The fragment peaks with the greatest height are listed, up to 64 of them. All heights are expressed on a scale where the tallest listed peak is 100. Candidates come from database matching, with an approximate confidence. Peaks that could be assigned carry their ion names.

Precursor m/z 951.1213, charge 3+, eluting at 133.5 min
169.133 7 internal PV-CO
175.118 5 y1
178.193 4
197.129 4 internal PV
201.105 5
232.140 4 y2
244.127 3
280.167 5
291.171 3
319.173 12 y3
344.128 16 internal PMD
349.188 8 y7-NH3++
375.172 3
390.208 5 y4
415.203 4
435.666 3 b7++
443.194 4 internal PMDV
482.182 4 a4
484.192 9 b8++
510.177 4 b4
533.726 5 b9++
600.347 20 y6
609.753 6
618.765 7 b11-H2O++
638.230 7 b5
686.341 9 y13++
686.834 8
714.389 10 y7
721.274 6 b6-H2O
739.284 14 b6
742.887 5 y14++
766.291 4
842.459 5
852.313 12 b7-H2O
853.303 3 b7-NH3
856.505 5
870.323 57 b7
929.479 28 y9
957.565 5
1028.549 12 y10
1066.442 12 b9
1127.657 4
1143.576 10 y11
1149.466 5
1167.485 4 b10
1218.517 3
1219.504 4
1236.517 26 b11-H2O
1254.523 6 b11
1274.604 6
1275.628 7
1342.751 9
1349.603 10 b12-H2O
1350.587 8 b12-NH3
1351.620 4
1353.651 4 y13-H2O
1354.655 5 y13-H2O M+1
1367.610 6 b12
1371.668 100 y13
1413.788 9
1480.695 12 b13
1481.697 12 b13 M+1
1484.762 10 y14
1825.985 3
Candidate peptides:
1. C[Pyro-carbamidomethyl]QTHQTMPVTSILPMDVSQNPLASGR (0.70)
2. something else (0.30)
Neutral mass: 2850.342 Da

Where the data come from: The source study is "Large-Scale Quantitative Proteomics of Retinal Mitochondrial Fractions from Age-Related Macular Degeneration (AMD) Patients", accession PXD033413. The specimen is from Homo sapiens. Sample conditions: material: retinal pigment epithelium, organelle-enriched fraction; clinical group: early AMD (Minnesota Grading System stage 2). Digestion enzyme: trypsin. Source instrument: Orbitrap Fusion Lumos.